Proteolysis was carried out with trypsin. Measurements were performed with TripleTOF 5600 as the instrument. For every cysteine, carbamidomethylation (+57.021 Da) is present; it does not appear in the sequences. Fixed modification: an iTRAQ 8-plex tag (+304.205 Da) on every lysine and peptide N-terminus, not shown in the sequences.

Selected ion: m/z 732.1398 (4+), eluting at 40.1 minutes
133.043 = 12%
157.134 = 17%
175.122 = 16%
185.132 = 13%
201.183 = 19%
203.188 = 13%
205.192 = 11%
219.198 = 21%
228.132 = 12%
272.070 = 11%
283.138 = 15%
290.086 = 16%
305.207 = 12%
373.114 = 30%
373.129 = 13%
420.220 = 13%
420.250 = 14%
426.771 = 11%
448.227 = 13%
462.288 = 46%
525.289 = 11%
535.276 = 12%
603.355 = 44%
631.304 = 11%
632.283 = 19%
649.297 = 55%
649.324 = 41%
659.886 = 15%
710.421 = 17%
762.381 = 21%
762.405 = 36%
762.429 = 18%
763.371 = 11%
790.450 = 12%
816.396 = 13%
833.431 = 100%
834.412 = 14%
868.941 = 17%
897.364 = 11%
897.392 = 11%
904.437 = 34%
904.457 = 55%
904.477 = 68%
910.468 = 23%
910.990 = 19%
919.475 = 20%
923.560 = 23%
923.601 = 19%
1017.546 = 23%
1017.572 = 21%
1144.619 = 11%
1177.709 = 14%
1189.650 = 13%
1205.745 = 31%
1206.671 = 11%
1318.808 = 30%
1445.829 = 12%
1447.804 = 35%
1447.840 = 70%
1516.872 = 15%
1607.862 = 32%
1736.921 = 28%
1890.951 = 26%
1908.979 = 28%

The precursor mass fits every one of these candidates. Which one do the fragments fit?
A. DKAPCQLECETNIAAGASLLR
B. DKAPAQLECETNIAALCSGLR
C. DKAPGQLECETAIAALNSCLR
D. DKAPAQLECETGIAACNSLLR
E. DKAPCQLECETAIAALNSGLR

Option C: DKAPGQLECETAIAALNSCLR.

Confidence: 0.99
Peak assignments:
833.431: y7
1447.840: b8
649.297: y5
904.457: y8
462.288: b3++
603.355: b6++
1607.862: b9
1318.808: b7
1736.921: b10
1908.979: b12
1890.951: b12-H2O
923.560: b3
1017.546: y9
910.468: b11-H2O++
762.381: y6
919.475: b11++
632.283: y5-NH3
868.941: b10++
175.122: y1
283.138: internal PGQ
659.886: b7++
448.227: y3
1189.650: y11
816.396: y7-NH3
133.043: immonium C(cam)
228.132: internal LN
631.304: y5-H2O
426.771: b2++